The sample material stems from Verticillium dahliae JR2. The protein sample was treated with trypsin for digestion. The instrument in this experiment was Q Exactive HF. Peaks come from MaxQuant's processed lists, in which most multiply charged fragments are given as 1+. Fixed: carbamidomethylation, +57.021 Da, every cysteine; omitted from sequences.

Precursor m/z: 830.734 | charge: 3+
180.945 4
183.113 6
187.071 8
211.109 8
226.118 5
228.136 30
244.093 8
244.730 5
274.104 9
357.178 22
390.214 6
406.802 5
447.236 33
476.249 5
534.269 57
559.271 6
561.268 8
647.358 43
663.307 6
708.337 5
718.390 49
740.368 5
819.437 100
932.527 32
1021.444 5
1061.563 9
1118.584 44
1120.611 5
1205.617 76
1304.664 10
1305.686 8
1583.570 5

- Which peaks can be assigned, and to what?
  y3 +GWK = 390.214, y4 +G = 447.236, y5 +S = 534.269, y6 +L = 647.358, y7 +A = 718.390, y8 +T = 819.437, y9 +I = 932.527, y10 +E = 1061.563, y11 +G = 1118.584, y12 +S = 1205.617, b2 +LN = 228.136, b3 +E = 357.178, b5 +FG = 561.268, b6 +F = 708.337, b2-NH3 = 211.109, internal-GE = 187.071, internal-NE = 244.093, internal-SGE = 274.104

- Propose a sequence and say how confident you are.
  LNEFGFTETM[Oxidation]VSGEITALSGGWK - very high

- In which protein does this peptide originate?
  Uncharacterized protein (BJF96_g5466, A0A2J8EWS0), residues 536 to 558; it is shared, with other genes numbering 1.

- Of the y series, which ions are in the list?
  y3, y4, y5, y6, y7, y8, y9, y10, y11 and y12.

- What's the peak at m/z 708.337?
  m/z 708.337, ion b6, the first 6 residues (LNEFGF), charge 1+.